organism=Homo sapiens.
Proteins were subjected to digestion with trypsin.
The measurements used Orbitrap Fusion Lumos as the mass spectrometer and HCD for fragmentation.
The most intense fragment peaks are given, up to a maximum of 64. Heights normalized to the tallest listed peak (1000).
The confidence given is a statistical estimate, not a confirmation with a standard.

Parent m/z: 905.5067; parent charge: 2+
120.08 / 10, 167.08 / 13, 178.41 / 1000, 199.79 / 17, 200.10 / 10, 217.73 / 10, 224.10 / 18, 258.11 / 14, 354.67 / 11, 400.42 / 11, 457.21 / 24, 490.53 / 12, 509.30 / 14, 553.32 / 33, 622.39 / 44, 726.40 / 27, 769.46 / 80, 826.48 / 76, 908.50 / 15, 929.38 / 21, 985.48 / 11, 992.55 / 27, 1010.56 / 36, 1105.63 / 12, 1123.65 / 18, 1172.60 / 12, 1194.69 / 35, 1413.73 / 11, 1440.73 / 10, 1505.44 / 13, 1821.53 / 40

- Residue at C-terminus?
  Glycine, written G.

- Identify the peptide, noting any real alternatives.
  (tmtpro)-GFLFGPSLAQELGLG
Probability correct: 99%

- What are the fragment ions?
  F immonium at 120.08, b2 at 509.30, b3 at 622.39, b4 at 769.46, b5 at 826.48, b7-H2O at 992.55, b7 at 1010.56, b8-H2O at 1105.63, b8 at 1123.65, b9 at 1194.69

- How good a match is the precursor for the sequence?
  Referenced to the computed m/z of 905.5071, the error is -0.5 ppm.

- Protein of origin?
  Adenine phosphoribosyltransferase (APRT, P07741), residues 68 to 82.